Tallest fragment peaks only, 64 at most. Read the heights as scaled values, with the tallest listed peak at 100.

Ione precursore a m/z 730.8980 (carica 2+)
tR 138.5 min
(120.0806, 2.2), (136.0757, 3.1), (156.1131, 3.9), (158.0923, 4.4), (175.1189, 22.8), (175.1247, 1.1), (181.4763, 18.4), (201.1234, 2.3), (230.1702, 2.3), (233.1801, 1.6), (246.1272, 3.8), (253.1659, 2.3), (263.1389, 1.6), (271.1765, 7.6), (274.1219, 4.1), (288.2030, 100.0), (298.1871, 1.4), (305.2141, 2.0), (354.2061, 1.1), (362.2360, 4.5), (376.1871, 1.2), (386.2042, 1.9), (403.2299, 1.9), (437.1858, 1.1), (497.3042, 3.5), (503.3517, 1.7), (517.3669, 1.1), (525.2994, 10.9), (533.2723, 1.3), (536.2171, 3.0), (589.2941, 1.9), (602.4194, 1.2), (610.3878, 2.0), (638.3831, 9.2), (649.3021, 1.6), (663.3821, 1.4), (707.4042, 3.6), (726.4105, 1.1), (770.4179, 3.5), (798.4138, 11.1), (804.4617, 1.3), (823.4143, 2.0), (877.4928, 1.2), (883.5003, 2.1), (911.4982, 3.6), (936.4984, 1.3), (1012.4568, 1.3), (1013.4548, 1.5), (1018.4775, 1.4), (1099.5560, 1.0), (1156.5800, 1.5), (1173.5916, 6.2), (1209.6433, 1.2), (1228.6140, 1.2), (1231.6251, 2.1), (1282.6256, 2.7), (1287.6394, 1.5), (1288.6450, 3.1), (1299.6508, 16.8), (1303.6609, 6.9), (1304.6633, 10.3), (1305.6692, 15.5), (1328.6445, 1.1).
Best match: (tmtpro)-GYIC(cam)IFDIR - confident
Modifications: a TMTpro tag on the N-terminus and carbamidomethylation on C4
Calculated mass: 1459.7818 Da
Mass error: -0.2 ppm
Matched intensity: 65%
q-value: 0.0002
Protein match: DmX-like protein 2 (Dmxl2, Q8BPN8)
Species: Mus musculus
Observed mass: 1459.781 Da
Residues the ladder does not order: none
Interpreted peaks: 288.2030 is y2, 175.1189 is y1, 798.4138 is b4, 525.2994 is b2, 638.3831 is b3, 271.1765 is y2-NH3, 1173.5916 is b7, 362.2360 is b1, 158.0923 is y1-NH3, 274.1219 is internal-IC(cam), 246.1272 is internal-IC(cam)-CO, 911.4982 is b5, 770.4179 is a4, 497.3042 is a2, 136.0757 is Y immonium, 536.2171 is internal-C(cam)IFD, 120.0806 is F immonium, 883.5003 is a5, 610.3878 is a3, 305.2141 is whole tag, 823.4143 is y6, 403.2299 is y3, 386.2042 is y3-NH3, 663.3821 is y5, 936.4984 is y7, 533.2723 is y4-NH3, 376.1871 is internal-IFD, 437.1858 is internal-YIC(cam), 1099.5560 is y8

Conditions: The study covers Homo sapiens and Mus musculus. Urea lysis, reduction and alkylation, methanol-chloroform precipitation, Lys-C/trypsin digestion, TMTpro 16-plex labelling, high-pH reverse-phase fractionation into 20 pooled fractions, LC-MS/MS on an Orbitrap Eclipse. Conditions of this sample: run type: fraction series; material: hippocampus; tmt channels: wild type and Crbn knockout mice (4 each); fraction: 4. The digestion used trypsin. MS2 spectra: HCD, acquired on Orbitrap Eclipse.